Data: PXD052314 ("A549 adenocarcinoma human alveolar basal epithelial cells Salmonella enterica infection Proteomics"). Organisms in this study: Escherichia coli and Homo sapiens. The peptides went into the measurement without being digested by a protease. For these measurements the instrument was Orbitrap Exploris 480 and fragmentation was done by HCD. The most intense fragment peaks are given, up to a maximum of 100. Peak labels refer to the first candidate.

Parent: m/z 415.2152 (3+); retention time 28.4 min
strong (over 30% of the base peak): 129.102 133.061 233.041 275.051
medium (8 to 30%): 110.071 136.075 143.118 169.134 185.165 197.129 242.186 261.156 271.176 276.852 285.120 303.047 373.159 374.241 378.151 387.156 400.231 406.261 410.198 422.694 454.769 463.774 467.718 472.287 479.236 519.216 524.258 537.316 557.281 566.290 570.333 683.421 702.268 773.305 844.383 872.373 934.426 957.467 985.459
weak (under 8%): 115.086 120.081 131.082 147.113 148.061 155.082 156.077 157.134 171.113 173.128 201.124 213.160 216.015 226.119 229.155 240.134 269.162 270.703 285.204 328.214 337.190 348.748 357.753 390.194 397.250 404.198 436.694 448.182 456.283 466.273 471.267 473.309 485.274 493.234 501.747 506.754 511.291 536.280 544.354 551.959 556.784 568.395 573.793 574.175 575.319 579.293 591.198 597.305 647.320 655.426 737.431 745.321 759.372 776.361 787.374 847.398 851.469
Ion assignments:
110.071  immonium H
136.075  immonium Y
148.061  y1
169.134  a2
197.129  b2
285.120  y2
397.250  b4
448.182  y3
467.718  y8^2
471.267  b9-18^2
519.216  y4
524.258  y9^2
573.793  y10^2
647.320  y5
776.361  y6
847.398  y7
934.426  y8
Assignment: PVISAEKAYHE
Certainty: 99%
Not ruled out: none close
Calculated mass: 1242.6245 Da
Mass error: -0.5 ppm
Intensity explained: 15%
Observed mass: 1242.624 Da